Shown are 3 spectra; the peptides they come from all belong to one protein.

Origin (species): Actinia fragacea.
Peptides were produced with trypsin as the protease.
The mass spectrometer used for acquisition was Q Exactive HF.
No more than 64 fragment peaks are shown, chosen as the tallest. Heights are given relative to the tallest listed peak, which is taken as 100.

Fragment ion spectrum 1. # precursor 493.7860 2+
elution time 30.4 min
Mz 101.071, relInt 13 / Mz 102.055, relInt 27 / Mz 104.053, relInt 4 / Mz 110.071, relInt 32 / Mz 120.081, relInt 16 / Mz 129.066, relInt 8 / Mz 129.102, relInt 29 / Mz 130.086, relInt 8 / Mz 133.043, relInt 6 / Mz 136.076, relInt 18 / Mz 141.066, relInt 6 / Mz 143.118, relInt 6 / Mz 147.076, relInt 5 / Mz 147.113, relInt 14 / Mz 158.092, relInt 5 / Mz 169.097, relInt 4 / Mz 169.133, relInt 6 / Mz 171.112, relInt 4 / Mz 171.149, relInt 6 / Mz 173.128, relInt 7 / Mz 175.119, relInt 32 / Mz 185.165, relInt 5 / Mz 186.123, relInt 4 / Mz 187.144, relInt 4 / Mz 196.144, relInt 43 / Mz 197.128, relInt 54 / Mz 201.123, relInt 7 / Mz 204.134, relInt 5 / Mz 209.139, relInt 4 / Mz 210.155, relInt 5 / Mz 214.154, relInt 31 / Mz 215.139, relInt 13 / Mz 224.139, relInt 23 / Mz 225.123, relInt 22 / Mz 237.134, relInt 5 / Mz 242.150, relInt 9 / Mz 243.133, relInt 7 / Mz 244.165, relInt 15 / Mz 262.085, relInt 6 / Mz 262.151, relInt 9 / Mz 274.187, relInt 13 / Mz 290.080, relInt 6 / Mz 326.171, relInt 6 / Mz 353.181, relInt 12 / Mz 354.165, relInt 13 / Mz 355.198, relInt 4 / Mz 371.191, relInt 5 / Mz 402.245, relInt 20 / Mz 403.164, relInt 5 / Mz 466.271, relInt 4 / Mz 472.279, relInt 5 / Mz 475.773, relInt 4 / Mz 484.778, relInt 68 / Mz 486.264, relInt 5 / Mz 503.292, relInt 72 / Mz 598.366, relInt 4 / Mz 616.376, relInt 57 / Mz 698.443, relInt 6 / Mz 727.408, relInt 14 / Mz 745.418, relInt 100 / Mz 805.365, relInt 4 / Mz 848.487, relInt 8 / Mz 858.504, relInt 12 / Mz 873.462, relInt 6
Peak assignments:
y1: 175.119
y2: 274.187
y3: 402.245
y4: 503.292
y5: 616.376
y6: 745.418
y7: 858.504
b2: 242.150
b3: 371.191
y1-NH3: 158.092
y4-NH3: 486.264
y5-H2O: 598.366
y6-H2O: 727.408
b2-H2O: 224.139
b2-NH3: 225.123
b3-H2O: 353.181
b3-NH3: 354.165
a1: 101.071
a2: 214.154
parent-H2O++: 484.778
LT-CO internal: 187.144
LT-H2O internal: 197.128
LT internal: 215.139
LE internal: 243.133
E immonium: 102.055
Leading candidate: QLELTQVR
Certainty: 99%
Other candidates: none

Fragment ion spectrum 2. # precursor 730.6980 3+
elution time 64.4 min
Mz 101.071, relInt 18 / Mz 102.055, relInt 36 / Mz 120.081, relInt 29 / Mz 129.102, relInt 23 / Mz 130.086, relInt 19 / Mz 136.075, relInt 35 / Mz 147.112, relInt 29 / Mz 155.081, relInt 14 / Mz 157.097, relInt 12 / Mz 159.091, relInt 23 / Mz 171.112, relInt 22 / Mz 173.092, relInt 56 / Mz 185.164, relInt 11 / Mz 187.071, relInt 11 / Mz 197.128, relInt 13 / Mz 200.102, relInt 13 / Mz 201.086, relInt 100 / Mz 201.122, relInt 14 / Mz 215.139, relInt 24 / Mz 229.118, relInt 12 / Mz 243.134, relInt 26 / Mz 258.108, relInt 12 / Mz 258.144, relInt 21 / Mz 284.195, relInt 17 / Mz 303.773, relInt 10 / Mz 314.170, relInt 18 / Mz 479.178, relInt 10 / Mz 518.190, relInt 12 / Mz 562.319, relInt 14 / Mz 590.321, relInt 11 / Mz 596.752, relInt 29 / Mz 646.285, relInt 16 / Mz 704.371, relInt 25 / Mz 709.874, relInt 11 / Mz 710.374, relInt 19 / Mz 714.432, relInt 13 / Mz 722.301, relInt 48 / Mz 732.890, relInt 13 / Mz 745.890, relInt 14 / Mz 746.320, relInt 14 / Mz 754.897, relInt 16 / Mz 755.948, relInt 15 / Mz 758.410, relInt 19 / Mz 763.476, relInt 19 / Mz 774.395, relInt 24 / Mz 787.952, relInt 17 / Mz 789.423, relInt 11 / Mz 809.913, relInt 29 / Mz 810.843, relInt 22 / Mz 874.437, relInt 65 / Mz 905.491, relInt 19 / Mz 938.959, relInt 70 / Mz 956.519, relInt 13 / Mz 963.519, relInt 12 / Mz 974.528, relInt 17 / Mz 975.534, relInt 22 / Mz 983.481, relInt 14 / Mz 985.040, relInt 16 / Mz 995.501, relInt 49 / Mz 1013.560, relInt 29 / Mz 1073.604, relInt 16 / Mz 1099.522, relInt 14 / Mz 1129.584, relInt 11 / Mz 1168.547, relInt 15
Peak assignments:
y1: 147.112
y5: 562.319
y8: 905.491
y12++: 709.874
y13++: 774.395
y14++: 809.913
y15++: 874.437
y16++: 938.959
y17++: 995.501
b2: 201.086
b3: 314.170
y1-H2O: 129.102
y1-NH3: 130.086
y2-NH3: 258.144
a2: 173.092
Q immonium: 101.071
E immonium: 102.055
Leading candidate: AELEEAEERVETLESSLQK
Certainty: 99%
Other candidates: none

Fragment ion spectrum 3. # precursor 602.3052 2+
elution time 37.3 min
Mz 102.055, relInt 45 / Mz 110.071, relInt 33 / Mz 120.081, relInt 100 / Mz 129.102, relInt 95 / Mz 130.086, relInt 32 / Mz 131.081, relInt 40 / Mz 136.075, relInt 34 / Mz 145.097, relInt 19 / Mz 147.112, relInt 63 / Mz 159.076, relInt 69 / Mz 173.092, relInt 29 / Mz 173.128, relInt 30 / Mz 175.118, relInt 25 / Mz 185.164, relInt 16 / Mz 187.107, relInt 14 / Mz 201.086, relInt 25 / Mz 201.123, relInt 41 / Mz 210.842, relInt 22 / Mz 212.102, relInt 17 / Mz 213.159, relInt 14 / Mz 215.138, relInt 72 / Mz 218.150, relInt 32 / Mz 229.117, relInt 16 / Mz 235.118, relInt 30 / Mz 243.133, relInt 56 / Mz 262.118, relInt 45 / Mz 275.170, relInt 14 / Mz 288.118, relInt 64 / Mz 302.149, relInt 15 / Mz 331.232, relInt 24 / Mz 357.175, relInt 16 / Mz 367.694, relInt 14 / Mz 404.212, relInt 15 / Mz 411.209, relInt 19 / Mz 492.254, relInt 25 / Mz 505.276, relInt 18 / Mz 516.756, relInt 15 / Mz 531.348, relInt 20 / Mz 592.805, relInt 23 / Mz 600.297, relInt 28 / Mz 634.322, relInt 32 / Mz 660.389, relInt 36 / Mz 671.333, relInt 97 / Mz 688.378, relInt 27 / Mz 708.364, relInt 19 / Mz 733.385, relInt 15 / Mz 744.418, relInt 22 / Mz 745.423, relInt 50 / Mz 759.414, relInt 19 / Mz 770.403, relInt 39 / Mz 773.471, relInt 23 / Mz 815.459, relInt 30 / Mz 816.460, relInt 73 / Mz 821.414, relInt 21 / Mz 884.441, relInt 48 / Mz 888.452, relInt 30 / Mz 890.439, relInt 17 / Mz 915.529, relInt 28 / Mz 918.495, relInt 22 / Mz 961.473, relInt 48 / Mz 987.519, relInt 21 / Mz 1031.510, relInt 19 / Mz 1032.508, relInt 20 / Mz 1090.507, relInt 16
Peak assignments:
y1: 147.112
y4: 505.276
y5: 634.322
y6: 733.385
y8: 961.473
y9: 1090.507
b2: 243.133
b3: 357.175
y1-H2O: 129.102
y1-NH3: 130.086
a2: 215.138
E immonium: 102.055
Leading candidate: LENNVENLMK
Certainty: 99%
Other candidates: none

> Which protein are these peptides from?
Myosin heavy chain, striated muscle-like isoform X1 (LOC116299520, A0A6P8IE54, Actinia tenebrosa).